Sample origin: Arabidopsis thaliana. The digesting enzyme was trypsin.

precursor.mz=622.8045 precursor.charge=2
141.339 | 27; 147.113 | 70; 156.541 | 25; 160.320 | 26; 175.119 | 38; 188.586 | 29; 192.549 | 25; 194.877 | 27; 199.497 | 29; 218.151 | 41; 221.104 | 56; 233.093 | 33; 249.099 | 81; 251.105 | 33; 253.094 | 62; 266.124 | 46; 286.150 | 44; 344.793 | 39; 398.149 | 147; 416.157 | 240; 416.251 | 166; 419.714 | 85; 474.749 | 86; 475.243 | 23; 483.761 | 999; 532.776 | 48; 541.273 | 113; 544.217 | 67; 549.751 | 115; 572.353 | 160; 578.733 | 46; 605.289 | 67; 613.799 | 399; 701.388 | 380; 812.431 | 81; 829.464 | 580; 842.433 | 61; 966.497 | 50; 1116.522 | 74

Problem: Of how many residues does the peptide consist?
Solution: Its length is 10 residues.

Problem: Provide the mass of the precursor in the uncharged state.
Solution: M = (m/z − 1.00728) × 2 = 1243.594 Da.

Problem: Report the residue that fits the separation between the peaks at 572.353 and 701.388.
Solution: A gap of 129.035 fits glutamate (E), residue mass 129.043.

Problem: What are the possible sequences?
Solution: YDHQERPTAK
Est. probability: 99%

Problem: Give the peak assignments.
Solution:
147.113  y1
218.151  y2
416.251  y4
572.353  y5
701.388  y6
829.464  y7
483.761  y8++
541.273  y9++
416.157  b3
544.217  b4
549.751  b9++
812.431  y7-NH3
474.749  y8-H2O++
475.243  y8-NH3++
398.149  b3-H2O
251.105  a2
613.799  prec-H2O++
253.094  internal DH
266.124  internal HQ
286.150  internal ER

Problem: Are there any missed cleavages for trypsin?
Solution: It has none.

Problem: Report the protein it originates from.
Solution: Casein kinase II subunit alpha-4, chloroplastic (CKA4, O64816), residues 400 to 409; number of other genes with the same peptide: 1.